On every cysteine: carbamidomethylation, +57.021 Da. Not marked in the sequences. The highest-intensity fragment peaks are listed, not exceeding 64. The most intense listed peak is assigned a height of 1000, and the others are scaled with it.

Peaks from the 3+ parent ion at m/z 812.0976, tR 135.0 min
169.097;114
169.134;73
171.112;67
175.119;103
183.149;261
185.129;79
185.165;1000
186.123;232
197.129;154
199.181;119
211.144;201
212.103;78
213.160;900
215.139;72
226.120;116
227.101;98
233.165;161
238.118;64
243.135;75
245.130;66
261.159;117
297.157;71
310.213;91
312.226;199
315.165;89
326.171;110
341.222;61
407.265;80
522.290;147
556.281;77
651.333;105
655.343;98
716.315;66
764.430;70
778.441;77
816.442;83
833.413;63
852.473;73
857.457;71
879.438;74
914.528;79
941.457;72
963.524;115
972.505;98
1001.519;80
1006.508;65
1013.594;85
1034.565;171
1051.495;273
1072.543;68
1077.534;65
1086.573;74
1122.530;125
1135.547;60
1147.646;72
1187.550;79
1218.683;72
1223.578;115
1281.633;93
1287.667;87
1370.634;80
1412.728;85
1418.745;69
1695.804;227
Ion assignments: y3 +FLK at 407.265; y4 +D at 522.290; y5 +E at 651.333; y5 2+ at 326.171; y7 +DI at 879.438; y9 +GN[+0.9840] at 1051.495; y10 +A at 1122.530; y11 +T at 1223.578; y12 +F at 1370.634; y15 +PEV at 1695.804; b2 +VI at 213.160; b3 +V at 312.226; a2 at 185.165; internal GK at 186.123; internal IE-CO at 215.139; internal PE at 227.101; internal FL-CO at 233.165; internal IE at 243.135; internal FL at 261.159; internal EGK-H2O at 297.157; internal EGK at 315.165
Potential peptides:
1) VIVIEGKPEVFTAGN[+0.9840]DIEDFLK | confident
Molecular formula: C112H176N24O36
Theoretical neutral mass: 2433.2679 Da
Backbone bonds with an ion: 11 of 21
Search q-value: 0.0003
Source protein: Enoyl-CoA hydratase/carnithine racemase (Rmet_0389, Q1LRF1)
Residues: 48-69
Observed mass: 2433.271 Da
Stretches of unproven order: V1-I2, I4-K7, P8-V10, G14-N15, D16-I17, F20-K22

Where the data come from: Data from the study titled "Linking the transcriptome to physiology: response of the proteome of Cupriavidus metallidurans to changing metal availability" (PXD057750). The sample material stems from Cupriavidus metallidurans CH34. Sample conditions: medium: Tris-buffered mineral salt medium with sodium gluconate. Protease: trypsin. Instrument: Orbitrap Exploris 480, HCD.